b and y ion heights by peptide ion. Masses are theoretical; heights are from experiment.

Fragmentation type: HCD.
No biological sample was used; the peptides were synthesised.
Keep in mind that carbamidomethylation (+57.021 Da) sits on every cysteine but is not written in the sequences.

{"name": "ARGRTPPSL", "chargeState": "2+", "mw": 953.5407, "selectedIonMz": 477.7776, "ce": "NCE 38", "mz": [132.102, 219.134, 221.138, 228.146, 271.662, 285.167, 316.187, 368.714, 412.230, 413.239, 441.268, 442.259, 727.410], "y": [14, 7, 10, 17, 7, 7, 45, 14, 34, 100, 7, 7, 41], "ann": ["y1", "y2", "b4(2+)", "b2", "b5(2+)", "b3", "y3", "b7(2+)", "b8(2+)", "y4", "b4", "y8(2+)", "y7"]}

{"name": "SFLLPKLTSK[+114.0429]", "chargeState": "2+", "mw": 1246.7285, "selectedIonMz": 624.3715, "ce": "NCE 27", "mz": [235.108, 261.156, 348.188, 394.237, 449.235, 450.779, 461.276, 507.321, 562.320, 690.414, 787.467, 799.508, 900.551, 987.587, 1013.635], "y": [31, 7, 66, 6, 3, 3, 10, 4, 2, 1, 100, 3, 27, 3, 18], "ann": ["b2", "y1", "y2", "y6(2+)", "y3", "y7(2+)", "b4", "y8(2+)", "y4", "y5", "y6", "b7", "y7", "b9", "y8"]}

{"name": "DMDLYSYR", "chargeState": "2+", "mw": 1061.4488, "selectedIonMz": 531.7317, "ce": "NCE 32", "mz": [175.119, 247.075, 338.182, 362.102, 425.214, 475.186, 588.278, 701.362, 816.389], "y": [11, 35, 6, 57, 36, 3, 81, 45, 100], "ann": ["y1", "b2", "y2", "b3", "y3", "b4", "y4", "y5", "y6"]}

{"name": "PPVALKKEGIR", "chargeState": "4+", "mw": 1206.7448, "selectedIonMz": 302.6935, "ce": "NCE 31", "mz": [175.119, 195.113, 288.203, 294.181, 301.685, 345.224, 365.218, 365.732, 367.750, 370.905, 422.274, 457.793, 474.267, 478.302, 507.327, 602.362, 730.457, 843.541, 914.578], "y": [50, 8, 9, 27, 11, 59, 42, 48, 1, 16, 24, 57, 88, 1, 36, 100, 35, 10, 3], "ann": ["y1", "b2", "y2", "b3", "y5(2+)", "y3", "b4", "y6(2+)", "b7(2+)", "y10(3+)", "y7(2+)", "y8(2+)", "y4", "b5", "y9(2+)", "y5", "y6", "y7", "y8"]}

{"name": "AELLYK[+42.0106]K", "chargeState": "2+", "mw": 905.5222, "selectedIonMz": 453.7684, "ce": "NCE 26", "mz": [147.113, 201.087, 297.186, 314.171, 317.218, 353.729, 427.255, 480.282, 593.366, 706.450, 835.492], "y": [4, 81, 3, 25, 23, 9, 3, 66, 65, 100, 6], "ann": ["y1", "b2", "y4(2+)", "b3", "y2", "y5(2+)", "b4", "y3", "y4", "y5", "y6"]}

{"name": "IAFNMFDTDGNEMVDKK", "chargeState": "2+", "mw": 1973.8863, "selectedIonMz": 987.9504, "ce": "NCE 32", "mz": [147.113, 185.128, 275.208, 332.197, 390.235, 446.240, 489.303, 577.280, 620.344, 699.814, 749.386, 765.334, 822.356, 895.890, 920.451, 931.408, 1035.478, 1055.450, 1136.525, 1251.552, 1398.621, 1529.661, 1643.704], "y": [28, 76, 72, 24, 48, 30, 37, 22, 30, 8, 16, 13, 21, 22, 75, 16, 35, 7, 66, 82, 100, 28, 15], "ann": ["y1", "b2", "y2", "b3", "y3", "b4", "y4", "b5", "y5", "y12(2+)", "y6", "y13(2+)", "y14(2+)", "y15(2+)", "y8", "y16(2+)", "y9", "b9", "y10", "y11", "y12", "y13", "y14"]}